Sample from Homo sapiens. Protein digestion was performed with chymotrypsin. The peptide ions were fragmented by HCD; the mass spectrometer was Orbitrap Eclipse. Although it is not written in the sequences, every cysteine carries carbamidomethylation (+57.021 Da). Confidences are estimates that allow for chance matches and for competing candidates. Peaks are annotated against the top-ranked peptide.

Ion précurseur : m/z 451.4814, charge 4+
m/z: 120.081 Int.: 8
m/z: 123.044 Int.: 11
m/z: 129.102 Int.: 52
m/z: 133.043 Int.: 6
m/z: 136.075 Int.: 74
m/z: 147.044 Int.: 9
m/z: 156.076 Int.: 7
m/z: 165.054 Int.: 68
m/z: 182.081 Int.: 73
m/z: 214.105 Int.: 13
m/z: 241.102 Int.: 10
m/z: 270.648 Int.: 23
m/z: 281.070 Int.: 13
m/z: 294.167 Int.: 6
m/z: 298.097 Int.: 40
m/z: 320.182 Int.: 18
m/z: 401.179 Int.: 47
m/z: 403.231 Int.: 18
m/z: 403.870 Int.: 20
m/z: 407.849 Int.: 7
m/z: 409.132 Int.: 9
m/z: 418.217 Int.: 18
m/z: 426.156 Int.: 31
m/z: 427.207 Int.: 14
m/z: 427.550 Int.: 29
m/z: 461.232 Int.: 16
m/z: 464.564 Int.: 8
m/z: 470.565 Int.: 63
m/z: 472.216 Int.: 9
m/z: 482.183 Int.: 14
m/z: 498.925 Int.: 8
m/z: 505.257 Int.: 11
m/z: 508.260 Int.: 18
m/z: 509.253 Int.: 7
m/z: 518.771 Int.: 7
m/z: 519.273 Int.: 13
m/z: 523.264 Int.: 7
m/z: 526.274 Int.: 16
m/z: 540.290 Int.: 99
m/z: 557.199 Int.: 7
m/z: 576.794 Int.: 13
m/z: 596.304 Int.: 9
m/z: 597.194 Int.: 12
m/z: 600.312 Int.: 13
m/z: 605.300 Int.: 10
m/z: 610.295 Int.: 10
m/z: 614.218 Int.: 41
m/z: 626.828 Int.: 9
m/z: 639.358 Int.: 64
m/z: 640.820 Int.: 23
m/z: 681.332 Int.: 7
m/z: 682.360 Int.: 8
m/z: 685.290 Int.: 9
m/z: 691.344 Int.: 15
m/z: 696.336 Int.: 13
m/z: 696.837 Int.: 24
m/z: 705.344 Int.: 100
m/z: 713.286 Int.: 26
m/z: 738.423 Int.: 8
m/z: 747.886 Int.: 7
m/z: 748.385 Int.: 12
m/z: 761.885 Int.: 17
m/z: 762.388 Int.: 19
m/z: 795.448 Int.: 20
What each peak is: 136.08 Imm-Y | 182.08 y1 | 401.18 b3 | 403.87 b11^3 | 427.55 b12^3 | 470.57 b13^3 | 472.22 b4 | 508.26 b9^2 | 576.79 b10^2 | 596.30 b11-H2O^2 | 600.31 b5 | 605.30 b11^2 | 640.82 b12^2 | 696.34 b13-H2O^2 | 705.34 b13^2 | 761.89 b14^2 | 762.39 b14^2+i
Sequences that fit:
1. REN[+0.9840]AKAKTDHGAEIVY, probability 98%
PTMs: deamidation on N3
Calculated mass: 1801.8959 Da
Mass error: +0.3 ppm
Matched intensity: 39%
Bond coverage: 10 of 15
Protein match: Microtubule-associated protein tau (MAPT, P10636)
Taxon: Homo sapiens
Measured neutral mass: 1801.896 Da
Stretches of unproven order: R1-N3, A6-D9